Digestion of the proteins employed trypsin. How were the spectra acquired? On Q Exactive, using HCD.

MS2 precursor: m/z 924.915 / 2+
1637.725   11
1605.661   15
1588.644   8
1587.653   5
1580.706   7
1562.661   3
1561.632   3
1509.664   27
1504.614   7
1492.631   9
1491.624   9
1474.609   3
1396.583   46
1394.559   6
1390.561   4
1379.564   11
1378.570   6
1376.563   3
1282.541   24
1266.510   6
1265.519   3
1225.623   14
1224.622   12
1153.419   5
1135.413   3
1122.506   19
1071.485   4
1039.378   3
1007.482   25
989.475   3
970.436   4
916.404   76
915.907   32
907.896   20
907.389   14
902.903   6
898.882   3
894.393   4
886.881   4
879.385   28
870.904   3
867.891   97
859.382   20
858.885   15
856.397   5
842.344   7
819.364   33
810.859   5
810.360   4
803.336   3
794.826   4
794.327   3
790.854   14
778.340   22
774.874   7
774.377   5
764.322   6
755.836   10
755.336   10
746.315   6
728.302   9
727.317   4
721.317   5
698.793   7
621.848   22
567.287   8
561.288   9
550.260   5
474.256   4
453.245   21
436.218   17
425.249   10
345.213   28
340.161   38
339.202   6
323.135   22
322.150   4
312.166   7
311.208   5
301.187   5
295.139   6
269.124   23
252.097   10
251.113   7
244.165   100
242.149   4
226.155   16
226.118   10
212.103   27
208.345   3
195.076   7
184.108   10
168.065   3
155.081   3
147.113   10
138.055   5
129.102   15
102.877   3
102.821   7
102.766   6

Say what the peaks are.
- 147.113: y(1) +K
- 244.165: y(2) +P
- 345.213: y(3) +T
- 474.256: y(4) +E
- 561.288: y(5) +S
- 721.317: y(6) +C(+57.02)
- 778.340: y(7) +G
- 879.385: y(8) +T
- 1007.482: y(9) +K
- 1122.506: y(10) +D
- 1282.541: y(11) +C(+57.02)
- 1396.583: y(12) +N
- 698.793: y(12)++
- 1509.664: y(13) +L
- 755.336: y(13)++
- 1580.706: y(14) +A
- 790.854: y(14)++
- 1637.725: y(15) +G
- 819.364: y(15)++
- 867.891: y(16)++ +P
- 212.103: b(2) +NP
- 269.124: b(3) +G
- 340.161: b(4) +A
- 453.245: b(5) +L
- 567.287: b(6) +N
- 727.317: b(7) +C(+57.02)
- 842.344: b(8) +D
- 970.436: b(9) +K
- 1071.485: b(10) +T
- 1504.614: b(14)
- 1605.661: b(15) +T
- 803.336: b(15)++
- 129.102: y(1)-H2O
- 226.155: y(2)-H2O
- 989.475: y(9)-H2O
- 1265.519: y(11)-NH3
- 1378.570: y(12)-H2O
- 1379.564: y(12)-NH3
- 1492.631: y(13)-NH3
- 810.360: y(15)-H2O++
- 810.859: y(15)-NH3++
- 858.885: y(16)-H2O++
- 859.382: y(16)-NH3++
- 195.076: b(2)-NH3
- 251.113: b(3)-H2O
- 252.097: b(3)-NH3
- 322.150: b(4)-H2O
- 323.135: b(4)-NH3
- 436.218: b(5)-NH3
- 550.260: b(6)-NH3
- 1587.653: b(15)-H2O
- 1588.644: b(15)-NH3
- 794.327: b(15)-H2O++
- 794.826: b(15)-NH3++
- 184.108: a(2)
- 312.166: a(4)
- 425.249: a(5)
- 915.907: prec-H2O++
- 916.404: prec-NH3++
- 155.081: int PG
- 226.118: int PGA
- 242.149: int GAL
- 339.202: int PGAL
- 755.836: y(13)++ isotope

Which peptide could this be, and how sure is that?
NPGALNC(+57.02)DKTGC(+57.02)SETPK 99%

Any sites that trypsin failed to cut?
Yes, 1; the enzyme did not cut after K9.